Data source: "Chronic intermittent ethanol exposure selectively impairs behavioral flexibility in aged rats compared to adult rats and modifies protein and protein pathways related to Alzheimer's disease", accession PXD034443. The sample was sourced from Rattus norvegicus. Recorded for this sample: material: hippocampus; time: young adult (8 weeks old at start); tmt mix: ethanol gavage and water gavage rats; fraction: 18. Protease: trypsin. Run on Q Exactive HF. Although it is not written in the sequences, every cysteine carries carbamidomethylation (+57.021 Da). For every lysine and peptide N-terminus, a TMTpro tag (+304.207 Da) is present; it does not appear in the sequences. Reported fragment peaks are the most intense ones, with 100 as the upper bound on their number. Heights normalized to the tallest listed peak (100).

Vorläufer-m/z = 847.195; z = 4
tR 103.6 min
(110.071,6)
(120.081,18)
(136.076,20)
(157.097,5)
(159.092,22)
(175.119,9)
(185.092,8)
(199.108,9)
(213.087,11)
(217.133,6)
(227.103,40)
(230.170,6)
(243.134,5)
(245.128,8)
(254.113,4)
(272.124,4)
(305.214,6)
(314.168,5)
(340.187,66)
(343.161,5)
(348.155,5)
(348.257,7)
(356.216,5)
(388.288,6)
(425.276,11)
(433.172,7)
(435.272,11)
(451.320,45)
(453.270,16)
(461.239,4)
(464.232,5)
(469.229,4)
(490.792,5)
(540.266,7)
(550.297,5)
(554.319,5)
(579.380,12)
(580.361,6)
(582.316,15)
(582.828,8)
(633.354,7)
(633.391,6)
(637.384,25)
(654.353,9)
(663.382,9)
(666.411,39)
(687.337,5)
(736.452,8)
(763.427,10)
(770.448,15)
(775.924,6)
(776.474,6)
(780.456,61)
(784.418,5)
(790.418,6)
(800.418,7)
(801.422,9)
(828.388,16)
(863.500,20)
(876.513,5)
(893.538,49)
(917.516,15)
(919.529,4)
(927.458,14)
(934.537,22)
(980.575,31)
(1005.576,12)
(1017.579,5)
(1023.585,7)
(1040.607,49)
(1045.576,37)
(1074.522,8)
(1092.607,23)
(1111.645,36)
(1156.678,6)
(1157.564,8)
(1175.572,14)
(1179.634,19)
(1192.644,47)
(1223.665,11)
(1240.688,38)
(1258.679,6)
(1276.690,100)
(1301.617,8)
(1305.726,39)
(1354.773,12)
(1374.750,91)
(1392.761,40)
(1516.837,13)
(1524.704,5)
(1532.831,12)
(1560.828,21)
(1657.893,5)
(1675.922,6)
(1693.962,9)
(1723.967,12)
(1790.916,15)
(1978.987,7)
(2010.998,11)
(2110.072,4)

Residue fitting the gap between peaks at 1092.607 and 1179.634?
The spacing comes out at 87.027. That corresponds to serine (S), residue mass 87.032.

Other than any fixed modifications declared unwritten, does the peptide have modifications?
No, none.

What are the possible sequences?
QVTHFQFLSWPDYGVPSSAASLIDFLR - 99%

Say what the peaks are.
immonium H = 110.071; immonium F = 120.081; immonium Y = 136.076; internal GV = 157.097; immonium W = 159.092; y1 = 175.119; internal PS = 185.092; internal PD = 213.087; internal PSS-H2O = 254.113; internal PSS = 272.124; whole tag = 305.214; internal PSSA = 343.161; internal PDYG = 433.172; y3 = 435.272; y4 = 550.297; b3 = 633.391; y5 = 663.382; b4 = 770.448; y6 = 776.474; y7 = 863.500; b5 = 917.516; y8 = 934.537; y9 = 1005.576; a6 = 1017.579; b6 = 1045.576; y10 = 1092.607; y11 = 1179.634; b7 = 1192.644; y12-H2O = 1258.679; y12 = 1276.690; b8 = 1305.726; b9-H2O = 1374.750; b9 = 1392.761; b10-H2O = 1560.828; b11-H2O = 1657.893; b12 = 1790.916; b14 = 2010.998; b15 = 2110.072